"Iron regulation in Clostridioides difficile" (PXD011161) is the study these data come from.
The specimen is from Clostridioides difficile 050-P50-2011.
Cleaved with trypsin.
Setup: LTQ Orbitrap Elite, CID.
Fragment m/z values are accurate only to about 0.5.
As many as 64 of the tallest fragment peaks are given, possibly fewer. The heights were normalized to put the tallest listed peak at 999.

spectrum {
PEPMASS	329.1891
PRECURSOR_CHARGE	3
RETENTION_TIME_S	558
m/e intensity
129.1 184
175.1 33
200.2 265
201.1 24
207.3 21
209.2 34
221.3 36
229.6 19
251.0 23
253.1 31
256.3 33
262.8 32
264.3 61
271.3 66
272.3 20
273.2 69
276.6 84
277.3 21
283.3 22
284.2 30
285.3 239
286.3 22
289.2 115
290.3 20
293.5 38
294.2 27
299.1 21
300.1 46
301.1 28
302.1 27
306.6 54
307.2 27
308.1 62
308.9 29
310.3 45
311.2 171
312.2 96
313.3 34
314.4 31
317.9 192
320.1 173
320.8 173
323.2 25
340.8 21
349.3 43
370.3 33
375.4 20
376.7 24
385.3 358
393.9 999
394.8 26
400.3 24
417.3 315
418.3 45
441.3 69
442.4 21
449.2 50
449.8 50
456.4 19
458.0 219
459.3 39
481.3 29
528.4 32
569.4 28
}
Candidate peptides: {"AKLGAQQNR": "near certain, 99%"}
Monoisotopic mass: 984.5465 Da; Cleavages seen: 7 of 8; Precursor neutral mass: 984.545 Da; Residues whose order the peaks leave open: L3-G4
Labelled peaks: y1 at 175.1; b2 at 200.2; b6-H2O++ or b6-NH3++ at 276.6; b6++ or a3 at 285.3; y2 at 289.2; b4 at 370.3; y7++ at 393.9; y3 at 417.3; y3 isotope at 418.3; b5 at 441.3; b5 isotope at 442.4; y8++ at 458.0; b6 at 569.4